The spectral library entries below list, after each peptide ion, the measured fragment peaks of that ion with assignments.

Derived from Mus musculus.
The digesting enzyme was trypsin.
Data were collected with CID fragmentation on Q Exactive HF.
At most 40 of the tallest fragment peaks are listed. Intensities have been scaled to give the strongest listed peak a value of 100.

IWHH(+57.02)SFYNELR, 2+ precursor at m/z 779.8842
m/z: 1558.756 | int: 100 | label: precursor
m/z: 1259.596 | int: 23 | label: y9
m/z: 630.303 | int: 18 | label: y9^2+
m/z: 1122.533 | int: 8 | label: y8
m/z: 1540.741 | int: 8
m/z: 928.455 | int: 8 | label: y7
m/z: 1444.679 | int: 6
m/z: 437.227 | int: 6 | label: b3
m/z: 1561.785 | int: 5
m/z: 1560.717 | int: 4
m/z: 288.208 | int: 3 | label: y2
m/z: 1123.552 | int: 3
m/z: 561.774 | int: 3 | label: y8^2+
m/z: 1271.560 | int: 2 | label: b9
m/z: 694.349 | int: 2 | label: y5
m/z: 1428.643 | int: 2 | label: y10-NH3
m/z: 1561.850 | int: 2
m/z: 1523.713 | int: 2
m/z: 603.317 | int: 2 | label: a4
m/z: 718.339 | int: 2 | label: b5
m/z: 841.417 | int: 2 | label: y6
m/z: 631.322 | int: 1 | label: b4
m/z: 758.372 | int: 1
m/z: 686.342 | int: 1
m/z: 835.348 | int: 1
m/z: 1122.556 | int: 1
m/z: 621.297 | int: 1 | label: y9-H2O^2+
m/z: 562.761 | int: 1 | label: b8-H2O^2+
Assignment confidence: 0.90